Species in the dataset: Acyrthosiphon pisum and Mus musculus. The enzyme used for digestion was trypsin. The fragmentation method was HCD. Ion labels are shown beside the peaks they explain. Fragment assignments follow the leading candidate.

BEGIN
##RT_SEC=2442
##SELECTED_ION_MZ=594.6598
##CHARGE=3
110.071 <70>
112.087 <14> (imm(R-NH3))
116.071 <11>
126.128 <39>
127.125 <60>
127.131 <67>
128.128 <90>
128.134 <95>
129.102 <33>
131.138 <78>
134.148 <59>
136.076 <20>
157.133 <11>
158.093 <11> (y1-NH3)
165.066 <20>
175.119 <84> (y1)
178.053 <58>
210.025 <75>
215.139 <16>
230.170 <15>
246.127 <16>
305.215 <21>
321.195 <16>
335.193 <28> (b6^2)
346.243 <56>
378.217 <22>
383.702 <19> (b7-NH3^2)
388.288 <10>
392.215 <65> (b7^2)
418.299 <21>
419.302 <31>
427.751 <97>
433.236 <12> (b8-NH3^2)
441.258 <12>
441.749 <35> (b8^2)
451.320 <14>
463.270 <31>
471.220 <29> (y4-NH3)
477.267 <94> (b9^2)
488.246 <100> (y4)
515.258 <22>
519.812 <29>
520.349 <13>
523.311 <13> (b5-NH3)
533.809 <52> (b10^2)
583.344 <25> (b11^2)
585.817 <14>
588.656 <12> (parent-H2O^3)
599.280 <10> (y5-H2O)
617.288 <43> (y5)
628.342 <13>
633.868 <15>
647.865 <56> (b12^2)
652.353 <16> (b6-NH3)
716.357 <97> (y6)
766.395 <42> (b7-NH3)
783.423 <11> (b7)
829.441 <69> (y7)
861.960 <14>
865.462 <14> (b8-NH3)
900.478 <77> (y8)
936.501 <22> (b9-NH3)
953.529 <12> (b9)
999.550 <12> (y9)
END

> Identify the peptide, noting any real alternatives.
RRVGAENVAIVEPSER (near certain, 99%)

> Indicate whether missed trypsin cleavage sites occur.
Missed sites: 2, after R1 and R2.

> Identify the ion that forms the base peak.
The ion y4 gives the peak at m/z 488.246; it corresponds to the last 4 residues (PSER), charge 1+.

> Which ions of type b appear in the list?
b6, b7, b8, b9, b10, b11 and b12.

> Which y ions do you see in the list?
y1, y4, y5, y6, y7, y8 and y9.